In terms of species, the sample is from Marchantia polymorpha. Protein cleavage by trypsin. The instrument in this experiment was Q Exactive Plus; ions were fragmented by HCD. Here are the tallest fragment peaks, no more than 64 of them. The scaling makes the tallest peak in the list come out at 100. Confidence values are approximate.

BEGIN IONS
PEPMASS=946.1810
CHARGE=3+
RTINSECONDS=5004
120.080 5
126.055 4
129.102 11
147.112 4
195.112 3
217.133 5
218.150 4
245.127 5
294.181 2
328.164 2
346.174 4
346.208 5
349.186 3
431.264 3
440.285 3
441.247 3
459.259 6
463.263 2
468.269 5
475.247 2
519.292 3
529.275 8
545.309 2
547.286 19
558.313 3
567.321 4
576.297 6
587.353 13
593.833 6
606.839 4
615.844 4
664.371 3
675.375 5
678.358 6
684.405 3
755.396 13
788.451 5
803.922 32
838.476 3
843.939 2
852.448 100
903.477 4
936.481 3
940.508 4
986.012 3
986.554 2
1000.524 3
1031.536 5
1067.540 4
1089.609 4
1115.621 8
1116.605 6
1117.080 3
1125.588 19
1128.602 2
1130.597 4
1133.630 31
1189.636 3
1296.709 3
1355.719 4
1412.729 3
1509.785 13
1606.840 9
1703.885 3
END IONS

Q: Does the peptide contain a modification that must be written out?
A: No, there is none to report.

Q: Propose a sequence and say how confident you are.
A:
#1 FPTLKPPGPPTPPPGPQVQDLVTEGAAK | very strong, 99%

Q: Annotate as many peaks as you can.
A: 120.080 = immonium F | 129.102 = y1-H2O | 147.112 = y1 | 195.112 = int. PP | 217.133 = a2 | 218.150 = y2 | 245.127 = b2 | 294.181 = b5++ | 328.164 = b3-H2O | 346.174 = b3 | 346.208 = y4 | 349.186 = int. PPGP | 431.264 = a4 | 440.285 = int. PTLK | 441.247 = b4-H2O | 459.259 = b4 | 468.269 = b9++ | 475.247 = y5 | 547.286 = int. PPGPPT | 558.313 = b11-H2O++ | 567.321 = b11++ | 576.297 = y6 | 587.353 = b5 | 606.839 = b12-H2O++ | 615.844 = b12++ | 664.371 = b13++ | 678.358 = y13++ | 684.405 = b6 | 755.396 = y15++ | 788.451 = y8 | 803.922 = y16++ | 838.476 = b8 | 843.939 = y17-NH3++ | 852.448 = y17++ | 903.477 = y9 | 940.508 = parent-NH3+++ | 1031.536 = y10 | 1115.621 = b11-H2O | 1116.605 = b11-NH3 | 1117.080 = y23-NH3++ | 1125.588 = y23++ | 1130.597 = y11 | 1133.630 = b11 | 1189.636 = y24++ | 1296.709 = y26++ | 1355.719 = y13 | 1412.729 = y14 | 1509.785 = y15 | 1606.840 = y16 | 1703.885 = y17

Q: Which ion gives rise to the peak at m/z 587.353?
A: The ion b5 gives the peak at m/z 587.353; it corresponds to the first 5 residues (FPTLK), charge 1+.